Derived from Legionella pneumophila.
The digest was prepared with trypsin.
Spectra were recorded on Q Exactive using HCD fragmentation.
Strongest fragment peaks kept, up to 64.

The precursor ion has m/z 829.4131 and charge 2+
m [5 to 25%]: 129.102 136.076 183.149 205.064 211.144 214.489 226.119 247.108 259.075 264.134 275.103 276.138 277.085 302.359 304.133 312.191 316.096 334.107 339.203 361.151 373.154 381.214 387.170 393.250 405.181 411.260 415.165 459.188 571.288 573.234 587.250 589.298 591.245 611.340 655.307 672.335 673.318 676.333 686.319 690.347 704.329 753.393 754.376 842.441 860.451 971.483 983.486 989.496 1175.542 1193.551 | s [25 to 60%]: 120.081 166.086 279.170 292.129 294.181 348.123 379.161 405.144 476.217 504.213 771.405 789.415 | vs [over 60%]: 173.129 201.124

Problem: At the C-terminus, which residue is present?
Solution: It is phenylalanine (F).

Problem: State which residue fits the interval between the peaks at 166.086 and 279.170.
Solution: The gap is 113.084, which matches leucine or isoleucine (L/I), residue mass 113.084.

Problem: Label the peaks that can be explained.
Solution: y(1) +F = 166.086 | y(2) +L = 279.170 | b(2) +QY = 292.129 | b(3) +S = 379.161 | b(4) +P = 476.217 | b(5) +L = 589.298 | b(6) +T = 690.347 | b(7) +V = 789.415 | b(8) +A = 860.451 | b(9) +E = 989.496 | b(11) +M(ox)G = 1193.551 | b(2)-17 = 275.103 | b(3)-18 = 361.151 | b(4)-17 = 459.188 | b(5)-18 = 571.288 | b(6)-18 = 672.335 | b(6)-17 = 673.318 | b(7)-18 = 771.405 | b(8)-18 = 842.441 | b(9)-18 = 971.483 | b(11)-18 = 1175.542 | a(2) = 264.134 | int. TV-28 = 173.129 | int. PL-28 = 183.149 | int. TV = 201.124 | int. M(ox)G = 205.064 | int. PL = 211.144 | int. EM(ox)-18 = 259.075 | int. EM(ox) = 277.085 | int. PLT-18 = 294.181 | int. M(ox)GV = 304.133 | int. PLT = 312.191 | int. EM(ox)G-18 = 316.096 | int. EM(ox)G = 334.107 | int. AEM(ox) = 348.123 | int. AEM(ox)G = 405.144 | int. PLTV = 411.260 | int. PLTVAE = 611.340 | Imm-F = 120.081 | Imm-Y = 136.076

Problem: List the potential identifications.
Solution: QYSPLTVAEM(ox)GVSLF, 0.99

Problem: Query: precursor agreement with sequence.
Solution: The computed m/z is 829.4107; the error is therefore +2.9 ppm.

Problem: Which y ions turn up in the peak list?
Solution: y1 and y2.

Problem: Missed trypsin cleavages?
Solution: No.

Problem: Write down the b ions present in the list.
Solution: b2, b3, b4, b5, b6, b7, b8, b9 and b11.